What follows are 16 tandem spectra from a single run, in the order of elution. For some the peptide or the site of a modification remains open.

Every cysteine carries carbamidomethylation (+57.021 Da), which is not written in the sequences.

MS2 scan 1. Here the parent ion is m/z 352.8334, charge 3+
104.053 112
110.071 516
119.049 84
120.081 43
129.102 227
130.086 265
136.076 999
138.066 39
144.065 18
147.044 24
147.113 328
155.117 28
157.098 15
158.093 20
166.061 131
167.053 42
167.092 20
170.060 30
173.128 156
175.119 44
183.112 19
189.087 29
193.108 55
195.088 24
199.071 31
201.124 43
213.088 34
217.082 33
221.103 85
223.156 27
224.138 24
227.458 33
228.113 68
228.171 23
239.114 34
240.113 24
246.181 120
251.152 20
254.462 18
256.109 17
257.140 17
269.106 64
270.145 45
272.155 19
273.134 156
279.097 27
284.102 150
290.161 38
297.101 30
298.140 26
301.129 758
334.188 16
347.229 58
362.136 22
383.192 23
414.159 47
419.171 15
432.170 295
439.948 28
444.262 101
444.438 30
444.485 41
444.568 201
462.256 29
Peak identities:
* 147.113 = y1
* 246.181 = y2
* 347.229 = y3
* 462.256 = y4
* 301.129 = b2
* 432.170 = b3
* 129.102 = y1-H2O
* 130.086 = y1-NH3
* 228.171 = y2-H2O
* 414.159 = b3-H2O
* 273.134 = a2
* 173.128 = internal TV-CO
* 183.112 = internal TV-H2O
* 189.087 = internal DT-CO
* 199.071 = internal DT-H2O
* 201.124 = internal TV
* 217.082 = internal DT
* 269.106 = internal HM
* 279.097 = internal YD
* 104.053 = imm(M)
* 110.071 = imm(H)
* 136.076 = imm(Y)
Call: YHMYDTVK [firm, 99%]
Molecular formula: C48H69N11O14S | Cleavages seen: 6 of 7 | Organism: Clonorchis sinensis

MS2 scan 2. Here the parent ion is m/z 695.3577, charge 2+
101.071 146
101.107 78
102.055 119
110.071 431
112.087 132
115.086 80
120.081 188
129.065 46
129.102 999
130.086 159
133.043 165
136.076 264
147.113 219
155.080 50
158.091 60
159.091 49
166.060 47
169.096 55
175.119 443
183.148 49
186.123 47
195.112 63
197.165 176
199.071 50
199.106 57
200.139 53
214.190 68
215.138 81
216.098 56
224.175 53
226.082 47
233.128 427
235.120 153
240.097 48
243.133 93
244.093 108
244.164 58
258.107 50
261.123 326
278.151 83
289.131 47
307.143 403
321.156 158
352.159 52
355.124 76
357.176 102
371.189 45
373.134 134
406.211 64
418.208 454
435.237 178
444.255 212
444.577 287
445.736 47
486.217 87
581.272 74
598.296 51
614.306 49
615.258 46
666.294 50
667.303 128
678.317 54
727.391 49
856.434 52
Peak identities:
* 147.113 = y1
* 307.143 = y2
* 406.211 = y3
* 614.306 = b5
* 727.391 = b6
* 856.434 = b7
* 129.102 = y1-H2O
* 130.086 = y1-NH3
* 289.131 = y2-H2O
* 224.175 = b2-H2O
* 101.107 = a1
* 214.190 = a2
* 101.071 = imm(Q)
* 102.055 = imm(E)
* 133.043 = imm(C(cam))
Call: KIENELEQVCK [good, 90%]
Molecular formula: C58H100N16O21S | Cleavages seen: 6 of 10

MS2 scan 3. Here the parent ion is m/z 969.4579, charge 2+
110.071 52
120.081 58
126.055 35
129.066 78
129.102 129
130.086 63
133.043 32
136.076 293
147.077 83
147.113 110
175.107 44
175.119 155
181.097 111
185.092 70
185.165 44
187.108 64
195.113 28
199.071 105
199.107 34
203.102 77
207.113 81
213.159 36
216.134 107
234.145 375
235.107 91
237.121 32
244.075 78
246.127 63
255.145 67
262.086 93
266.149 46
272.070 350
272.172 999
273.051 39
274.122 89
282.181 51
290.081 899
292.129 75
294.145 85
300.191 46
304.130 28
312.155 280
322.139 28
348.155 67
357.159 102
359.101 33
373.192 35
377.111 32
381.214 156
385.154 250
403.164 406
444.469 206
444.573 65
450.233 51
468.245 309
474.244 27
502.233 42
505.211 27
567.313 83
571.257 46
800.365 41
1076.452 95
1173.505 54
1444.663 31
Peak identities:
* 175.119 = y1
* 272.172 = y2
* 1444.663 = y13
* 203.102 = b2
* 255.145 = y2-NH3
* 185.092 = b2-H2O
* 348.155 = b3-H2O
* 175.107 = a2
* 304.130 = internal FSS-H2O
* 322.139 = internal FSS
* 120.081 = imm(F)
* 136.076 = imm(Y)
Call: TTYQPPPTNETFSSDPR [good, 90%]
Molecular formula: C84H124N22O31 | Cleavages seen: 4 of 16

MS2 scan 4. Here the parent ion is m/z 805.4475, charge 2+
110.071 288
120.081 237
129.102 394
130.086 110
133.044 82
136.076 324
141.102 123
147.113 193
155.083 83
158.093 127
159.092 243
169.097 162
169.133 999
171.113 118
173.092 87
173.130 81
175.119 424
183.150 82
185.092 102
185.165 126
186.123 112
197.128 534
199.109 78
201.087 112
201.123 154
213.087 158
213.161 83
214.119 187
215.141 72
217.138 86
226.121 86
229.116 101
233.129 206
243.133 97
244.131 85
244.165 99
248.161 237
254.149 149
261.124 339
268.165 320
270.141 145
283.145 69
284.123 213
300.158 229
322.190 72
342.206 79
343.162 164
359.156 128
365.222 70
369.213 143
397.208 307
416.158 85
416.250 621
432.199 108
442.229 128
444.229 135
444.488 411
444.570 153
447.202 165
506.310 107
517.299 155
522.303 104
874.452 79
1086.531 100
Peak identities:
* 147.113 = y1
* 248.161 = y2
* 416.250 = y4
* 517.299 = y5
* 254.149 = b3
* 130.086 = y1-NH3
* 129.102 = a2
Call: GVPVAEVNVEVTPATK [good, 90%]
Molecular formula: C71H120N18O24 | Cleavages seen: 5 of 15

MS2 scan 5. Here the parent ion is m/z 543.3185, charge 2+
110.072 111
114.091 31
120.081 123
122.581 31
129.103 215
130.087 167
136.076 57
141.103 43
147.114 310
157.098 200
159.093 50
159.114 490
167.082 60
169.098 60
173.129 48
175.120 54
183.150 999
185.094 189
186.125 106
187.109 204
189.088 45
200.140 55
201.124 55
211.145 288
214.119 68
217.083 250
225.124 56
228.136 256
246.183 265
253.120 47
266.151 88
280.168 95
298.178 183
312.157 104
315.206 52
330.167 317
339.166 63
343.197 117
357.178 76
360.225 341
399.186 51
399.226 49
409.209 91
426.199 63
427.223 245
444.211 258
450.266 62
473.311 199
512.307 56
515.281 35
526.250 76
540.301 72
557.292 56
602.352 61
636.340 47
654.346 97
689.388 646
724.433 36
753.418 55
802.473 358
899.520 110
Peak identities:
* 147.114 = y1
* 246.183 = y2
* 360.225 = y3
* 473.311 = y4
* 602.352 = y5
* 689.388 = y6
* 802.473 = y7
* 899.520 = y8
* 450.266 = y8 2+
* 187.109 = b2
* 129.103 = y1-H2O
* 130.087 = y1-NH3
* 343.197 = y3-NH3
* 169.098 = b2-H2O
* 266.151 = b3-H2O
* 159.114 = a2
* 280.168 = internal SPL-H2O
* 298.178 = internal SPL
* 312.157 = internal LSE-H2O
* 330.167 = internal LSE
* 339.166 = internal ELN-H2O
* 357.178 = internal ELN
* 427.223 = internal PLSE
* 444.211 = internal SELN
* 654.346 = internal PLSELN
Call: VSPLSELNVK [firm, 99%]
Molecular formula: C48H84N12O16 | Cleavages seen: 8 of 9

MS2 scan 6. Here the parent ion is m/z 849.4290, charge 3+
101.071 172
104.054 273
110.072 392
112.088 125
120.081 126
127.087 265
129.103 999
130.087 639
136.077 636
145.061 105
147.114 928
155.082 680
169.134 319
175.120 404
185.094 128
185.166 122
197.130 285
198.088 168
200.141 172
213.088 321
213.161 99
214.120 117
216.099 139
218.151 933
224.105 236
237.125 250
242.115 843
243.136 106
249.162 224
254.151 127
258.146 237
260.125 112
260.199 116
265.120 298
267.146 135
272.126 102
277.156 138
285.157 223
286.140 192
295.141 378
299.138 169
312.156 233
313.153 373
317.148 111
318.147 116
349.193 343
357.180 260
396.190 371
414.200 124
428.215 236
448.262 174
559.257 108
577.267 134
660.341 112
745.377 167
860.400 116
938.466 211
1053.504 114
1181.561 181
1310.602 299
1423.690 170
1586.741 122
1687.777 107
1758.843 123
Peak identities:
* 147.114 = y1
* 218.151 = y2
* 349.193 = y3
* 448.262 = y4
* 660.341 = y6
* 197.130 = b2
* 254.151 = b3
* 129.103 = y1-H2O
* 130.087 = y1-NH3
* 200.141 = y2-H2O
* 169.134 = a2
* 198.088 = internal GSA-H2O
* 216.099 = internal GSA
* 224.105 = internal PGS-H2O
* 242.115 = internal PGS
* 260.125 = internal SAT
* 285.157 = internal NGI
* 286.140 = internal PST
* 312.156 = internal PDV
* 313.153 = internal PGSA
* 317.148 = internal GSAT
* 414.200 = internal PGSAT
* 577.267 = internal PGSATY
* 101.071 = imm(Q)
* 104.054 = imm(M)
* 112.088 = imm(R-NH3)
* 136.077 = imm(Y)
Call: VPGSATYIEQDNGIRPSTPDVMAK [good, 90%]
Molecular formula: C109H176N30O38S | Cleavages seen: 7 of 23

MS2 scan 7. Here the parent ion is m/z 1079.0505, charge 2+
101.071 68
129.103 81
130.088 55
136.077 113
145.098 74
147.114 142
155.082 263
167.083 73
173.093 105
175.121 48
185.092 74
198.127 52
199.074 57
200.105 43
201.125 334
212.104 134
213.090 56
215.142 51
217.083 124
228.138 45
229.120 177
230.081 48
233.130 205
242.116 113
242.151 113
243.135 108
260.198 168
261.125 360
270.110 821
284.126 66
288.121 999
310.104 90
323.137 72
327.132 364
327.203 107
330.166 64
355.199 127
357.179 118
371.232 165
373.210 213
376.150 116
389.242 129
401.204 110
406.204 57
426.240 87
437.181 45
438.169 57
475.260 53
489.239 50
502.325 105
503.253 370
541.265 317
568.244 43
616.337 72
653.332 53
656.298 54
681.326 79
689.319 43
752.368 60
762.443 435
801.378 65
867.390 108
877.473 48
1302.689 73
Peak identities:
* 147.114 = y1
* 260.198 = y2
* 389.242 = y3
* 502.325 = y4
* 762.443 = y6
* 877.473 = y7
* 1302.689 = y12
* 173.093 = b2
* 288.121 = b3
* 401.204 = b4
* 129.103 = y1-H2O
* 130.088 = y1-NH3
* 371.232 = y3-H2O
* 155.082 = b2-H2O
* 270.110 = b3-H2O
* 145.098 = a2
* 373.210 = a4
* 167.083 = internal PS-H2O
* 185.092 = internal PS
* 199.074 = internal TD-H2O
* 201.125 = internal DL-CO
* 212.104 = internal PN
* 213.090 = internal DP
* 215.142 = internal IE-CO
* 217.083 = internal TD
* 229.120 = internal DL
* 233.130 = internal PY-CO
* 242.116 = internal PSG
* 242.151 = internal LQ
* 243.135 = internal IE
* 261.125 = internal PY
* 284.126 = internal ADP
* 327.132 = internal PND
* 330.166 = internal TDL
* 355.199 = internal PSGL
* 357.179 = internal DLQ
* 376.150 = internal DPY
* 426.240 = internal PSGLA
* 489.239 = internal DPYI
* 503.253 = internal PYIE
* 541.265 = internal PSGLAD
* 616.337 = internal PYIEI
* 101.071 = imm(Q)
* 136.077 = imm(Y)
Call: ATDLQPNDPSGLADPYIEIK [firm, 99%]
Molecular formula: C95H149N23O34 | Cleavages seen: 10 of 19

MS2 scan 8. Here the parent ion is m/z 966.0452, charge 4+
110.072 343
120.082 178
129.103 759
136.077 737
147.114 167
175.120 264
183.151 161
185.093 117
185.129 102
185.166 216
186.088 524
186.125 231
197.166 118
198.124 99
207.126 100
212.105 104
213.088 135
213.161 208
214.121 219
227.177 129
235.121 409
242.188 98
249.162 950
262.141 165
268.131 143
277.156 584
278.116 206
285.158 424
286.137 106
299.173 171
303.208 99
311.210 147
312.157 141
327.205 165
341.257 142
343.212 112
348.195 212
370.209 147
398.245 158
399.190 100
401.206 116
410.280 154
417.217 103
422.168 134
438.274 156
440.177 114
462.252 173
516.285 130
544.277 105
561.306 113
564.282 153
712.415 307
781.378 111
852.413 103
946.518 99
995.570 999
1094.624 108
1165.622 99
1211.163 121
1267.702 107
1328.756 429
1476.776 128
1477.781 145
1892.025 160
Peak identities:
* 175.120 = y1
* 343.212 = y3
* 712.415 = y7
* 995.570 = y10
* 1328.756 = y13
* 1892.025 = y18
* 946.518 = y18 2+
* 277.156 = b2
* 348.195 = b3
* 561.306 = b5
* 544.277 = b5-NH3
* 249.162 = a2
* 185.093 = internal PS
* 185.129 = internal IA
* 185.166 = internal VL-CO
* 186.088 = internal AN
* 186.125 = internal GK
* 207.126 = internal PH-CO
* 213.161 = internal VL
* 214.121 = internal NV
* 235.121 = internal PH
* 242.188 = internal LK
* 285.158 = internal ANV
* 299.173 = internal IAN
* 327.205 = internal NVL
* 370.209 = internal PSGK
* 398.245 = internal IANV
* 401.206 = internal LATD
* 564.282 = internal PSHIE
* 110.072 = imm(H)
* 136.077 = imm(Y)
Call: YIANVLVNGPSTVLATDLKPSHIEPHVPSVPSGKPAR [good, 90%]
Molecular formula: C174H282N48O51 | Cleavages seen: 9 of 36 | Organism: Clonorchis sinensis

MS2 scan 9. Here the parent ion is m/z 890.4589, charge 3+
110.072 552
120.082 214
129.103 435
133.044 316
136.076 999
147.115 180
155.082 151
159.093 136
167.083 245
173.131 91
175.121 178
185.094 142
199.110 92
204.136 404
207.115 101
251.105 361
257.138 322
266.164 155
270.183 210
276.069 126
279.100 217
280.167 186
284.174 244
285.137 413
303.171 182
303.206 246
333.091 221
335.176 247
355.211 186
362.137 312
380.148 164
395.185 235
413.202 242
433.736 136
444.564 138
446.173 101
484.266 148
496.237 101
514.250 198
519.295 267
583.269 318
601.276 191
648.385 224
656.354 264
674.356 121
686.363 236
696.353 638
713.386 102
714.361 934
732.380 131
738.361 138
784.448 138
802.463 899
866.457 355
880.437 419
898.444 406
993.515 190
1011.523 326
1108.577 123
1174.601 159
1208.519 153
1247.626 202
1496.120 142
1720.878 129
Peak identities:
* 147.115 = y1
* 284.174 = y2
* 355.211 = y3
* 866.457 = y8
* 433.736 = y8 2+
* 285.137 = b2
* 413.202 = b3
* 514.250 = b4
* 601.276 = b5
* 714.361 = b6
* 898.444 = b8
* 1011.523 = b9
* 1174.601 = b10
* 129.103 = y1-H2O
* 266.164 = y2-H2O
* 648.385 = y6-CH4SO
* 802.463 = y8-CH4SO
* 1247.626 = y12-CH4SO
* 395.185 = b3-H2O
* 496.237 = b4-H2O
* 583.269 = b5-H2O
* 696.353 = b6-H2O
* 880.437 = b8-H2O
* 993.515 = b9-H2O
* 257.138 = a2
* 686.363 = a6
* 155.082 = internal PG
* 167.083 = internal PS-H2O
* 185.094 = internal PS
* 276.069 = internal DC
* 333.091 = internal GDC
* 446.173 = internal IGDC
* 110.072 = imm(H)
* 120.082 = imm(F)
* 133.044 = imm(C(cam))
* 136.076 = imm(Y)
Call: HFQTSIPSIYAIGDCIPGPM[+15.9949]LAHK [fair, 80%]; else HFQTSIPSIYAIGDCIP[+15.9949]GPMLAHK [speculative, 10%]
Organism: Clonorchis sinensis

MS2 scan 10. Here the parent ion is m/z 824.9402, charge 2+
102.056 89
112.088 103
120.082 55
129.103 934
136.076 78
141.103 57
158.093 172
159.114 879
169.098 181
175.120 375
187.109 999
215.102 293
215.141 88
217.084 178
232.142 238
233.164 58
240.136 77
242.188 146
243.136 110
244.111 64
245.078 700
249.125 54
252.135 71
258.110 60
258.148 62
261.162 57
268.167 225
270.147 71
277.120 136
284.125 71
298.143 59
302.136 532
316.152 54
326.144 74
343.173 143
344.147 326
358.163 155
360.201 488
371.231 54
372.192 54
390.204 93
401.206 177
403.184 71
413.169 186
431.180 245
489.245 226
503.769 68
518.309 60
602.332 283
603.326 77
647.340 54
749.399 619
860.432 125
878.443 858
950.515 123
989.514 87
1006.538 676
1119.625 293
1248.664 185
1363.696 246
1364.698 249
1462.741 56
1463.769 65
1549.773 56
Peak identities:
* 175.120 = y1
* 232.142 = y2
* 360.201 = y3
* 489.245 = y4
* 602.332 = y5
* 749.399 = y6
* 878.443 = y7
* 1006.538 = y8
* 503.769 = y8 2+
* 1119.625 = y9
* 1248.664 = y10
* 1363.696 = y11
* 187.109 = b2
* 401.206 = b4
* 158.093 = y1-NH3
* 343.173 = y3-NH3
* 860.432 = y7-H2O
* 989.514 = y8-NH3
* 169.098 = b2-H2O
* 268.167 = b3-H2O
* 159.114 = a2
* 215.102 = internal VD
* 215.141 = internal EL-CO
* 217.084 = internal DE-CO
* 233.164 = internal FL-CO
* 240.136 = internal KE-H2O
* 242.188 = internal LK
* 243.136 = internal EL
* 245.078 = internal DE
* 249.125 = internal EF-CO
* 258.110 = internal EQ
* 258.148 = internal KE
* 261.162 = internal FL
* 277.120 = internal EF
* 284.125 = internal SVD-H2O
* 302.136 = internal SVD
* 344.147 = internal VDE
* 358.163 = internal DEL
* 371.231 = internal ELK
* 372.192 = internal EFL-H2O
* 390.204 = internal EFL
* 431.180 = internal SVDE
* 102.056 = imm(E)
* 112.088 = imm(R-NH3)
* 120.082 = imm(F)
* 1364.698 = y11 iso1
Call: VSVDELKEFLEQGR [firm, 99%]
Molecular formula: C72H117N19O25 | Cleavages seen: 12 of 13 | Organism: Clonorchis sinensis

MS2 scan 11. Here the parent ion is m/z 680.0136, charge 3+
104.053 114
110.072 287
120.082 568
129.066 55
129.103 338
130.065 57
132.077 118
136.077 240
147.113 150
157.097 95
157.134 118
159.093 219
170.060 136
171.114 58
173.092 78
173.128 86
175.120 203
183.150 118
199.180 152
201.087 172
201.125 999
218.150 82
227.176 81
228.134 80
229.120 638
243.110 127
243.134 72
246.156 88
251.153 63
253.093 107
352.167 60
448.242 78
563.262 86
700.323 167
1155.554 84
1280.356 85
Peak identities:
* 147.113 = y1
* 218.150 = y2
* 448.242 = y4
* 563.262 = y5
* 700.323 = y6
* 1155.554 = y11
* 229.120 = b2
* 129.103 = y1-H2O
* 201.125 = a2
* 157.097 = internal GV
* 173.092 = internal EA-CO
* 201.087 = internal EA
* 228.134 = internal IN
* 243.110 = internal NQ
* 253.093 = internal HD
* 110.072 = imm(H)
Call: DLVEAINQAEGVVHDTEAK [good, 90%]
Molecular formula: C86H140N24O33 | Cleavages seen: 7 of 18

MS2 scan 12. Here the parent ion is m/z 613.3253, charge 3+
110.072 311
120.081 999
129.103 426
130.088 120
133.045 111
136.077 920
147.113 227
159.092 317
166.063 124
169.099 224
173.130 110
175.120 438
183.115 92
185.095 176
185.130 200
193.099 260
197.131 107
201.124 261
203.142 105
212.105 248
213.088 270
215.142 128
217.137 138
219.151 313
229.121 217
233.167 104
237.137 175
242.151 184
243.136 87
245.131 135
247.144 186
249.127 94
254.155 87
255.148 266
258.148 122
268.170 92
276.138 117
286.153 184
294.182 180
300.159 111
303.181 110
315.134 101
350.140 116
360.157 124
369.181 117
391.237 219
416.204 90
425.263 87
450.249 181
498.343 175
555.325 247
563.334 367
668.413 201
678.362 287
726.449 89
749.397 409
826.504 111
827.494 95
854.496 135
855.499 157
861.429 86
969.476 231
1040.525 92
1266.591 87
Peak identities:
* 175.120 = y1
* 303.181 = y2
* 450.249 = y3
* 563.334 = y4
* 678.362 = y5
* 749.397 = y6
* 969.476 = y8
* 1040.525 = y9
* 242.151 = b2
* 286.153 = y2-NH3
* 258.148 = internal VAS
* 300.159 = internal ADI
* 315.134 = internal QEG
* 350.140 = internal YAD
* 120.081 = imm(F)
* 136.077 = imm(Y)
Call: IQEGVASLAGYADIFQR [firm, 99%]
Molecular formula: C82H128N22O26 | Cleavages seen: 9 of 16

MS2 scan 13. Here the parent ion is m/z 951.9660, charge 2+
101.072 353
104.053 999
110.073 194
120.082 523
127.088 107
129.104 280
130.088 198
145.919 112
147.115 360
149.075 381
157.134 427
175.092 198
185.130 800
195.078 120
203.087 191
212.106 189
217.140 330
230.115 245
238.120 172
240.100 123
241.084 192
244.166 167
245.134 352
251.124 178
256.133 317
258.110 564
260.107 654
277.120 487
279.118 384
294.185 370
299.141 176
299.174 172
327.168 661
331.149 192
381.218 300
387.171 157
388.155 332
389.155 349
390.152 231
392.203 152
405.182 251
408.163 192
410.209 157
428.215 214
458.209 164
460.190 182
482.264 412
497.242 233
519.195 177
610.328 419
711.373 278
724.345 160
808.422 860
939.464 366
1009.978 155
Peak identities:
* 147.115 = y1
* 294.185 = y2
* 381.218 = y3
* 482.264 = y4
* 610.328 = y6
* 711.373 = y7
* 808.422 = y8
* 939.464 = y9
* 185.130 = b2
* 129.104 = y1-H2O
* 130.088 = y1-NH3
* 157.134 = a2
* 212.106 = internal TGA-H2O
* 230.115 = internal TGA
* 238.120 = internal PTG-H2O
* 256.133 = internal PTG
* 327.168 = internal PTGA
* 331.149 = internal AMQ
* 387.171 = internal MPTG
* 389.155 = internal MQE
* 390.152 = internal EFM-H2O
* 392.203 = internal FMI
* 405.182 = internal QEF
* 408.163 = internal EFM
* 428.215 = internal PTGAT
* 460.190 = internal AMQE
* 101.072 = imm(Q)
* 104.053 = imm(M)
* 120.082 = imm(F)
Call: LAMQEFMIMPTGATSFK [firm, 99%]
Molecular formula: C85H135N19O24S3 | Cleavages seen: 9 of 16 | Organism: Clonorchis sinensis

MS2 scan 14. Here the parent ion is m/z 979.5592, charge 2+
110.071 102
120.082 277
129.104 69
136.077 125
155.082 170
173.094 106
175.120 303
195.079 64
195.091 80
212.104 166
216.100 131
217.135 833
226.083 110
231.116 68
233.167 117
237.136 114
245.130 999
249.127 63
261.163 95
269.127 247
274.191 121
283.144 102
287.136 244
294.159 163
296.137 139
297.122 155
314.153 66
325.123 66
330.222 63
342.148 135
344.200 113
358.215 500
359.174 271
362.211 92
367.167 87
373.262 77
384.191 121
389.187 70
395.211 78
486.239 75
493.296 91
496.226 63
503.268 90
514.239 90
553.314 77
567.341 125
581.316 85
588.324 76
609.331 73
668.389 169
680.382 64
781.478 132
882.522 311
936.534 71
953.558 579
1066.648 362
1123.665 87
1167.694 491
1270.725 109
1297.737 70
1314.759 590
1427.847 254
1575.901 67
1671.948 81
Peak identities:
* 175.120 = y1
* 274.191 = y2
* 373.262 = y3
* 567.341 = y5
* 668.389 = y6
* 781.478 = y7
* 882.522 = y8
* 953.558 = y9
* 1066.648 = y10
* 1167.694 = y11
* 1314.759 = y12
* 1427.847 = y13
* 173.094 = b2
* 287.136 = b3
* 384.191 = b4
* 493.296 = y4-NH3
* 936.534 = y9-NH3
* 1297.737 = y12-NH3
* 155.082 = b2-H2O
* 269.127 = b3-H2O
* 367.167 = b4-NH3
* 514.239 = b5-NH3
* 195.091 = internal GH
* 212.104 = internal NP
* 216.100 = internal TN
* 217.135 = internal PF-CO
* 231.116 = internal FT-H2O
* 233.167 = internal FL-CO
* 237.136 = internal HV
* 245.130 = internal PF
* 249.127 = internal FT
* 261.163 = internal FL
* 294.159 = internal GHV
* 296.137 = internal TGH
* 344.200 = internal LFT-H2O
* 358.215 = internal PFL
* 359.174 = internal NPF
* 362.211 = internal LFT
* 110.071 = imm(H)
* 120.082 = imm(F)
Call: ATNPFLFTIATLTGHVVR [firm, 99%]
Molecular formula: C91H144N24O24 | Cleavages seen: 15 of 17

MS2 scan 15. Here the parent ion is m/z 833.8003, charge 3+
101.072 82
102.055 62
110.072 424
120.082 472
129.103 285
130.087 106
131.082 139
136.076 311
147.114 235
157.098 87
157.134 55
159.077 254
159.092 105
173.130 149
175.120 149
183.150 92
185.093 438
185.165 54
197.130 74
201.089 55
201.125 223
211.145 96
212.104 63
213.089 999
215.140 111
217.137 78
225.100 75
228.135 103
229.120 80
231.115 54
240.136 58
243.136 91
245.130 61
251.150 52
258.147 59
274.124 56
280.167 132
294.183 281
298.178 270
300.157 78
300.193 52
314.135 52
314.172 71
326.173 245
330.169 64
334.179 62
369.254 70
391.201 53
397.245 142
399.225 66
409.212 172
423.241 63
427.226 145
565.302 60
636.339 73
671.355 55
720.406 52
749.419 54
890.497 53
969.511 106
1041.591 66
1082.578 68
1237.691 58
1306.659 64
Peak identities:
* 147.114 = y1
* 294.183 = y2
* 409.212 = y3
* 565.302 = y5
* 636.339 = y6
* 749.419 = y7
* 969.511 = y9
* 159.077 = b2
* 129.103 = y1-H2O
* 130.087 = y1-NH3
* 391.201 = y3-H2O
* 131.082 = a2
* 228.135 = internal AGV
* 280.167 = internal PSL-H2O
* 298.178 = internal PSL
* 300.193 = internal SLV
* 326.173 = internal IPD
* 330.169 = internal DIT
* 334.179 = internal LGY
* 397.245 = internal PSLV
* 399.225 = internal ITPS
* 110.072 = imm(H)
* 120.082 = imm(F)
* 136.076 = imm(Y)
Call: SAIPDITPSLVVSHLGYLAGVDFK [good, 90%]
Molecular formula: C116H183N27O34 | Cleavages seen: 8 of 23

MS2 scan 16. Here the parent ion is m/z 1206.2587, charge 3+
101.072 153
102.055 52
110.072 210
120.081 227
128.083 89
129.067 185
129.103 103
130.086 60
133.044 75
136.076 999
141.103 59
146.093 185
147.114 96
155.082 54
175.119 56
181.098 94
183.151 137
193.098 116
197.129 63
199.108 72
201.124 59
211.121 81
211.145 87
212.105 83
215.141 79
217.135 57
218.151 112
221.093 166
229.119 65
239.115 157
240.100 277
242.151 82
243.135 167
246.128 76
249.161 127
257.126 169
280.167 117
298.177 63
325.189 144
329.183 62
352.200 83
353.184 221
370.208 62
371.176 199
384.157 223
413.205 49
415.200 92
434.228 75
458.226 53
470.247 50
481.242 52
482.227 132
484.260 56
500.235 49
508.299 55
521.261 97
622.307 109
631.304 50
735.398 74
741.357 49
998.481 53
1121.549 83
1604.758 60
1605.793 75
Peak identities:
* 147.114 = y1
* 218.151 = y2
* 434.228 = y4
* 521.261 = y5
* 622.307 = y6
* 735.398 = y7
* 1121.549 = y11
* 257.126 = b2
* 370.208 = b3
* 129.103 = y1-H2O
* 130.086 = y1-NH3
* 201.124 = y2-NH3
* 329.183 = y3-H2O
* 239.115 = b2-H2O
* 240.100 = b2-NH3
* 352.200 = b3-H2O
* 353.184 = b3-NH3
* 481.242 = b4-H2O
* 482.227 = b4-NH3
* 998.481 = b9-NH3
* 101.072 = a1
* 242.151 = internal IGA
* 371.176 = internal PLC
* 458.226 = internal QLES
* 470.247 = internal VPLC
* 484.260 = internal PLCI
* 102.055 = imm(E)
* 110.072 = imm(H)
* 120.081 = imm(F)
* 133.044 = imm(C(cam))
Call: QQLESTIQSMLSHGPFEVPLCIGAEELTSSEAK [good, 90%]
Molecular formula: C155H250N40O55S2 | Cleavages seen: 9 of 32 | Organism: Clonorchis sinensis

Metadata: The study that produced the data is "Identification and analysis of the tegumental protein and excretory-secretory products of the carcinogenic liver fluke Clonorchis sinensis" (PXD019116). Species listed for the study: Rattus norvegicus and Clonorchis sinensis. Recorded for this sample: time: adult stage. Enzymatic digestion was performed using trypsin. Acquired on LTQ Orbitrap Elite.